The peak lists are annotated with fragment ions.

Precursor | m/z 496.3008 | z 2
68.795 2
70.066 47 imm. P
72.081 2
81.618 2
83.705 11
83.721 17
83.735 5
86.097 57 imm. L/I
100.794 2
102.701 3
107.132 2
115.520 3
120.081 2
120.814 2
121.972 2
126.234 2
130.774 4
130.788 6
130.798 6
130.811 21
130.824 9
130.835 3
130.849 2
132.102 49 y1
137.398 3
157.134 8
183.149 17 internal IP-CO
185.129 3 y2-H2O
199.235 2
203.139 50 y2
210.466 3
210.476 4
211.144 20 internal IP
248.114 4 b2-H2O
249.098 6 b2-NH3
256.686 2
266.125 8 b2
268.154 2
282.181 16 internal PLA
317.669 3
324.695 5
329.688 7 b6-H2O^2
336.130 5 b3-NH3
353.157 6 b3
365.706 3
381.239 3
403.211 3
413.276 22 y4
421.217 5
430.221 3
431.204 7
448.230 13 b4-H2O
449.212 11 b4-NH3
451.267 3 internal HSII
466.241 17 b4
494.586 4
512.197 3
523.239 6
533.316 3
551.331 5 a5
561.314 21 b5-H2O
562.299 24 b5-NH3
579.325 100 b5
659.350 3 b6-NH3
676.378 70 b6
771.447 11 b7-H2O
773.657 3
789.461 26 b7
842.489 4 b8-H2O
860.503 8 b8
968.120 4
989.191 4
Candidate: QHSIIPLAL (confidence 0.99)
PTMs: none
Elemental formula: C46H78N12O12
Theoretical neutral mass: 990.5862 Da
Explained intensity: 77%
Protein match: Tensin-1 (TNS1, Q9HBL0)
Organism: Homo sapiens
Order not shown by the fragments: Q1-H2

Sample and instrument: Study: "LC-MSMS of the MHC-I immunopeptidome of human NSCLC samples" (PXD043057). The sample analysed here came from Homo sapiens. Digestion enzyme: none used. Source instrument: orbitrap.